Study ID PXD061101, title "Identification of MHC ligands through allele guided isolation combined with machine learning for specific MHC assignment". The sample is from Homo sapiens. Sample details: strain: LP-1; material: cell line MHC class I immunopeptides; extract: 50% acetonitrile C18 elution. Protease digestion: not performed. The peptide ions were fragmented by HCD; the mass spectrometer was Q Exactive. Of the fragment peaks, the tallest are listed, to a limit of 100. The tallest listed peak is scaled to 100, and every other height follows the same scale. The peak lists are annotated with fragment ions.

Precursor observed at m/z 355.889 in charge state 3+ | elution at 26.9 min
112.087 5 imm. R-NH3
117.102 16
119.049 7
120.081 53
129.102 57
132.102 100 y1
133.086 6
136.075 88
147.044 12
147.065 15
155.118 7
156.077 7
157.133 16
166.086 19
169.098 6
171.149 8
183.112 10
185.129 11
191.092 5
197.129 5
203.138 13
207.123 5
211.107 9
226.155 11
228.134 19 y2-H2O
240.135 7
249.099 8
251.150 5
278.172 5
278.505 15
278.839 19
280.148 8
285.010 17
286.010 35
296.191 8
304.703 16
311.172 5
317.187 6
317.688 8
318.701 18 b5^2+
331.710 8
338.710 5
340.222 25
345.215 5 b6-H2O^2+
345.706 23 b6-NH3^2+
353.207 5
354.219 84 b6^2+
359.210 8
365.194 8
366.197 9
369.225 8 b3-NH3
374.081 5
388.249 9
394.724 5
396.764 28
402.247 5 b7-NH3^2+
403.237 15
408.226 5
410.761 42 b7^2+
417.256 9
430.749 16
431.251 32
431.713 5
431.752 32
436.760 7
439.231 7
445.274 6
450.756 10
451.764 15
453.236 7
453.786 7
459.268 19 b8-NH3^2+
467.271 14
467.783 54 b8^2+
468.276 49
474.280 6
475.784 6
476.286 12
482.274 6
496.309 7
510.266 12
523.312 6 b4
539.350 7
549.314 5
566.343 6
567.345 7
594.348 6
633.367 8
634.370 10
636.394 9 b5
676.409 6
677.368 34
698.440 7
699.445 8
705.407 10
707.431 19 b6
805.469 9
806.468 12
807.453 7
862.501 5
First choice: KTRHLALNL [0.99]
Modified residues: none
Elemental formula: C47H84N16O12
Monoisotopic mass: 1064.6455 Da
Matched intensity: 28%
Bonds covered: 5 of 8
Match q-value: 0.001
Neutral mass: 1064.645 Da
Residues the ladder does not order: K1-H4